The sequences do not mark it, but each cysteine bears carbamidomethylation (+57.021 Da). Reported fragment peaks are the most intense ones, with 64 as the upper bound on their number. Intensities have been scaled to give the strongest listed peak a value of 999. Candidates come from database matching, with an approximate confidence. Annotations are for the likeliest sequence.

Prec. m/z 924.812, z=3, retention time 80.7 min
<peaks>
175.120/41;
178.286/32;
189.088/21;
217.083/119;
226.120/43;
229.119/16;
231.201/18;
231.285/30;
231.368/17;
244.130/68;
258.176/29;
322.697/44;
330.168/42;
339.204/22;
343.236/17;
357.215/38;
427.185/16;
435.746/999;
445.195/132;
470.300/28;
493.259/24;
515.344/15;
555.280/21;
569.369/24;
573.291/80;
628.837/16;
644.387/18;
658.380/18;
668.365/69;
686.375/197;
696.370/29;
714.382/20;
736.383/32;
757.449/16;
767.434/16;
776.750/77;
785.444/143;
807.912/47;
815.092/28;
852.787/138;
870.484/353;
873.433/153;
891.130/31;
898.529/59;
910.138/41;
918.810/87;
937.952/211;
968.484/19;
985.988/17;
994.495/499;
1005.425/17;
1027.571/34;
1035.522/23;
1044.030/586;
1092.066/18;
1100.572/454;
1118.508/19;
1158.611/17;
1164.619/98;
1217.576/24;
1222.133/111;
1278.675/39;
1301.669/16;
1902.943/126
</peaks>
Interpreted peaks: 175.12: y1 | 189.09: a2 | 217.08: b2 | 229.12: internal DL | 244.13: internal DK | 258.18: y4(2+) | 322.70: y5(2+) | 330.17: b3 | 357.22: internal LDK | 427.19: b4-H2O | 435.75: y7(2+) | 445.20: b4 | 470.30: internal LDKL | 493.26: y8(2+) | 515.34: y4 | 555.28: b5-H2O | 573.29: b5 | 628.84: y11(2+) | 644.39: y5 | 658.38: a6 | 668.37: b6-H2O | 686.38: b6 | 696.37: internal PEEAIR | 736.38: y13(2+) | 757.45: a7 | 767.43: b7-H2O | 785.44: b7 | 807.91: y14(2+) | 815.09: y21(3+) | 852.79: y22(3+) | 870.48: y7 | 873.43: y15(2+) | 891.13: y23(3+) | 898.53: b8 | 918.81: precursor-H2O(3+) | 937.95: y16(2+) | 968.48: y8-NH3 | 985.99: y17-NH3(2+) | 994.50: y17(2+) | 1027.57: b9 | 1035.52: y18-NH3(2+) | 1044.03: y18(2+) | 1092.07: y19-NH3(2+) | 1100.57: y19(2+) | 1158.61: b10 | 1164.62: y20(2+) | 1222.13: y21(2+) | 1278.68: y22(2+) | 1301.67: b11 | 1902.94: b17
Top candidate: TDLDKLVIEME[Methyl]TNGTIDPEEAIRR
Posterior probability: 0.90
Modified residues: methylation on E11
Calculated monoisotopic mass: 2771.4011 Da
Matched intensity: 93%
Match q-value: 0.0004
Organism: Escherichia coli
Neutral mass: 2771.414 Da
Order taken from the database: T12-N13, G14-I16, P18-E19, A21-R23

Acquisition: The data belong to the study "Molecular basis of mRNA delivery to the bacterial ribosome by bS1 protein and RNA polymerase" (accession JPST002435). The sample was sourced from Escherichia coli. Sample conditions: fraction: peptide SEC fraction 7. Enzyme: trypsin. How were the spectra acquired? On Orbitrap Fusion Lumos, using HCD.